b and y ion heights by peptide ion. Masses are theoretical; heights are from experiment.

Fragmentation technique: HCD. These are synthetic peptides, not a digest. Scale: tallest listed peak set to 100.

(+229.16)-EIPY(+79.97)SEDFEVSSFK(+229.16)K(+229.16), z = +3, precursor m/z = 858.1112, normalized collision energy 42
359.213 100 [b1+]
472.297 54 [b2+]
376.276 30 [y1+]
1054.666 12 [y5+]
577.371 7 [y6++]
715.426 6 [y8++]
1143.481 6 [b7+]
967.634 5 [y4+]
527.837 4 [y5++]
733.534 4 [y2+]
812.379 4 [b4+]
1153.734 4 [y6+]
484.321 3 [y4++]
569.350 3 [b3+]
880.602 3 [y3+]
880.977 3 [y11++]
367.270 2 [y2++]
440.805 2 [y3++]
641.892 2 [y7++]
1051.018 2 [y13++]
1282.777 2 [y7+]

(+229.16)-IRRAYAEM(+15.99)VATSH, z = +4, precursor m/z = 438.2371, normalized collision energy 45
156.077 100 [y1+]
545.322 32 [b7++]
243.109 27 [y2+]
363.884 20 [b7+++]
445.282 11 [b5++]
480.801 10 [b6++]
344.156 9 [y3+]
415.194 8 [y4+]
320.870 5 [b6+++]
297.190 4 [b5+++]
363.750 4 [b4++]
219.157 3 [b3+++]
242.836 3 [b4+++]
328.232 3 [b3++]
343.254 3 [b1+]
412.896 2 [b8+++]
499.355 2 [b2+]
250.181 1 [b2++]
514.262 1 [y5+]
618.840 1 [b8++]

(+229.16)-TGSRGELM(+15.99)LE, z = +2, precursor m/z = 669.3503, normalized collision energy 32
539.282 100 [b8++]
595.824 77 [b9++]
409.222 68 [b6++]
261.145 39 [y2+]
465.764 37 [b7++]
148.060 23 [y1+]
331.218 18 [b1+]
631.372 15 [b4+]
930.521 14 [b7+]
1007.483 14 [y9+]
817.437 12 [b6+]
1077.556 11 [b8+]
408.180 9 [y3+]
344.701 7 [b5++]
475.271 6 [b3+]
388.239 4 [b2+]
521.264 3 [y4+]
688.394 2 [b5+]

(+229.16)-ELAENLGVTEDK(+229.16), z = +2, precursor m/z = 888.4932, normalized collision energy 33
376.276 100 [y1+]
359.213 56 [b1+]
472.297 36 [b2+]
543.334 29 [b3+]
786.419 28 [b5+]
877.483 28 [y6+]
672.377 26 [b4+]
721.393 25 [y4+]
491.303 20 [y2+]
899.504 19 [b6+]
956.525 12 [b7+]
1055.593 11 [b8+]
1104.610 11 [y8+]
620.345 10 [y3+]
1400.711 10 [b11+]
990.567 9 [y7+]
1304.690 9 [y10+]
1233.652 7 [y9+]
820.461 6 [y5+]
1417.774 5 [y11+]
1156.641 3 [b9+]
1285.684 3 [b10+]